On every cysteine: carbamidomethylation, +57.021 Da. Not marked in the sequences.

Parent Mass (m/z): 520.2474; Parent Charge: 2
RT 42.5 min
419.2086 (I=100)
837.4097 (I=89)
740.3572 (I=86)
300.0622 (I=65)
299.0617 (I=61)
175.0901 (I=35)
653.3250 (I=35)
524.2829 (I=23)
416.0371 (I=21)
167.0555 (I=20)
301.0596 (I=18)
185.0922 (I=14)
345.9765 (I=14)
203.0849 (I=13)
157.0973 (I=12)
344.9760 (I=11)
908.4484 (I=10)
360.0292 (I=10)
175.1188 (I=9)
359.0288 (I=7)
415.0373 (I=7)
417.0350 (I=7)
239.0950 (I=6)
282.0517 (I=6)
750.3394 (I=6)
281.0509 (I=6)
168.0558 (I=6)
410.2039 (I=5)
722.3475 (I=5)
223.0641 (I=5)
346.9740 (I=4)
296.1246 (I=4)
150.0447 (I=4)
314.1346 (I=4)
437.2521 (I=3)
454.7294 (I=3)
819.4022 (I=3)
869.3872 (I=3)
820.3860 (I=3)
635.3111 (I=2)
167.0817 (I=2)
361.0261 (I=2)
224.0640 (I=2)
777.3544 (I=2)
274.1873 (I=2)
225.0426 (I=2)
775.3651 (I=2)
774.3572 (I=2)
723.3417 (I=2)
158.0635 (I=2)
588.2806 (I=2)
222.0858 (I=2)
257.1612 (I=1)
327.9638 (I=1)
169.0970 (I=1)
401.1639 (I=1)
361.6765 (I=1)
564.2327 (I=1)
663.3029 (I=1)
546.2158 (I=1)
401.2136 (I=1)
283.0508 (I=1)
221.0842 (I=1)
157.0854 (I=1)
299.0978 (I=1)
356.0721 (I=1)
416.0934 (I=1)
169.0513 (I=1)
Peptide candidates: {"MAPSESYVR": 0.99}
Elemental formula: C44H70N12O15S
Precursor error: -0.2 ppm
Intensity explained: 60%
Cleavages seen: 8 of 8
Protein's organism: Aquifex aeolicus
Measured neutral mass: 1038.480 Da
Peak annotations: 157.0973 PS-28 internal, 167.0817 PS-18 internal, 169.0970 AP internal, 175.0901 a_2, 175.1188 y_1, 185.0922 PS internal, 203.0849 b_2, 257.1612 y_2-17, 274.1873 y_2, 296.1246 PSE-18 internal, 314.1346 PSE internal, 361.6765 y_6-18^2+, 401.1639 PSES internal, 410.2039 y_7-18^2+, 419.2086 y_7^2+, 437.2521 y_3, 454.7294 y_8^2+, 524.2829 y_4, 564.2327 PSESY internal, 635.3111 y_5-18, 653.3250 y_5, 663.3029 PSESYV internal, 722.3475 y_6-18, 740.3572 y_6, 819.4022 y_7-18, 820.3860 y_7-17, 837.4097 y_7, 908.4484 y_8

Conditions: Organism(s): Aquifex aeolicus. Conditions of this sample: strain: VF5; material: cells; medium: SME mineral medium with H2/CO2 and thiosulfate; time: late exponential phase; extract: soluble fraction. Protease for the digest: trypsin. Tandem mass spectra were obtained on Q Exactive by means of HCD fragmentation.